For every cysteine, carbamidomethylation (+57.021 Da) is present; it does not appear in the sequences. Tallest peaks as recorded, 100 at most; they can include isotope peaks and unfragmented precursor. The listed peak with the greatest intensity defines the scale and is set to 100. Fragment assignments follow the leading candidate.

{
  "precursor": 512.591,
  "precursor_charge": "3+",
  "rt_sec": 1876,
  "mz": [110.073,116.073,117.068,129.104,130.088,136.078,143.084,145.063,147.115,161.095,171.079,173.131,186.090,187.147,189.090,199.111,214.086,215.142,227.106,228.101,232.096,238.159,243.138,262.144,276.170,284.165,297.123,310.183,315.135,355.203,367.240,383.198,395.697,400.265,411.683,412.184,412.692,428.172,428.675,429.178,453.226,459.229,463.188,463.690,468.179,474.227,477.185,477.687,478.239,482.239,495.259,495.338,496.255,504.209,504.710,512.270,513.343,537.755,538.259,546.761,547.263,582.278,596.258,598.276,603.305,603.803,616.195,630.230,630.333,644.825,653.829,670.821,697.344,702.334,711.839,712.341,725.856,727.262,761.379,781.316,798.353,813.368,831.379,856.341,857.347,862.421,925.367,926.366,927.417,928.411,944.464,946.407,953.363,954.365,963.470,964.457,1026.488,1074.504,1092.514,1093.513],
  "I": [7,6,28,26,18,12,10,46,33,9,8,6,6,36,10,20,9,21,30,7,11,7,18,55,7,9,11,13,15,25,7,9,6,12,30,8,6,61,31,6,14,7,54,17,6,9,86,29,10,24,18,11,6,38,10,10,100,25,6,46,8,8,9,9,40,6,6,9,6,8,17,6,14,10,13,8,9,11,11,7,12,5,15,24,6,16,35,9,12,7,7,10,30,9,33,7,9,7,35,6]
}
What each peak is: 110.073 H immonium, 136.078 Y immonium, 173.131 a2, 276.170 y2, 284.165 b3-H2O, 355.203 b4-H2O, 582.278 y9++, 711.839 y12++, 712.341 y12++ 13C, 927.417 y7, 1026.488 y8
Rank 1: ISTAHVEYETETR
Certainty: 80%
Close rivals: none
Neutral mass: 1534.751 Da

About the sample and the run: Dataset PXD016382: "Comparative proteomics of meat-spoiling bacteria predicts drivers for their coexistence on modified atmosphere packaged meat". Recorded for this sample: material: bacterial cells; medium: meat simulation medium; time: exponential growth phase. The peptides come from proteins digested with trypsin. MS/MS on Q Exactive HF-X, fragmentation by HCD.